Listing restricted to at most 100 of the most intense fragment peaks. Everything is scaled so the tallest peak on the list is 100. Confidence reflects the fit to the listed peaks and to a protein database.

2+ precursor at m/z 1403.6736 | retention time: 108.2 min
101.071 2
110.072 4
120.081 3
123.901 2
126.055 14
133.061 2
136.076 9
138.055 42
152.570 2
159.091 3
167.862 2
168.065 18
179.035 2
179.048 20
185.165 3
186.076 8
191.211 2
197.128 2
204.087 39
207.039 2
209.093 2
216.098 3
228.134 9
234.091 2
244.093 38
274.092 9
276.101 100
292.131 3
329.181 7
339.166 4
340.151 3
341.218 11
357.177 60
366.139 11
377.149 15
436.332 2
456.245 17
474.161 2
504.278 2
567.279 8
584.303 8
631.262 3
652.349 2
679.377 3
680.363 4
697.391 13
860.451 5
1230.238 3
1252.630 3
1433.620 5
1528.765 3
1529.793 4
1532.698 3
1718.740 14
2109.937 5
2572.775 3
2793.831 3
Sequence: NELVQLYQVGEVRPFYYGLC[Carbamidomethyl]TPC[Carbamidomethyl] picked at isotope +1
P(correct): 0.65
Other candidates: NELVQLYQ[Deamidated]VGEVRPFYYGLC[Carbamidomethyl]TPC[Carbamidomethyl] 0.25
Protein: Beta-1,4-glucuronyltransferase 1 (B4GAT1, O43505)
Position in protein: 273-295
Protein's organism: Homo sapiens
Labelled peaks (top candidate):
179.048,y1
276.101,y2
377.149,y3
1532.698,y12
244.093,b2
357.177,b3
456.245,b4
584.303,b5
697.391,b6
860.451,b7
339.166,b3-H2O
340.151,b3-NH3
567.279,b5-NH3
679.377,b6-H2O
680.363,b6-NH3
216.098,a2
329.181,a3
228.134,int(VQ)
292.131,int(YQ)
341.218,int(LVQ)
504.278,int(VQLY)
101.071,immonium Q
120.081,immonium F
136.076,immonium Y

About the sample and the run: The material is from Homo sapiens. Experimental condition: material: cerebrospinal fluid; method: label-free nanoLC-MS/MS, Q Exactive DDA Top12. Fragmentation type: HCD.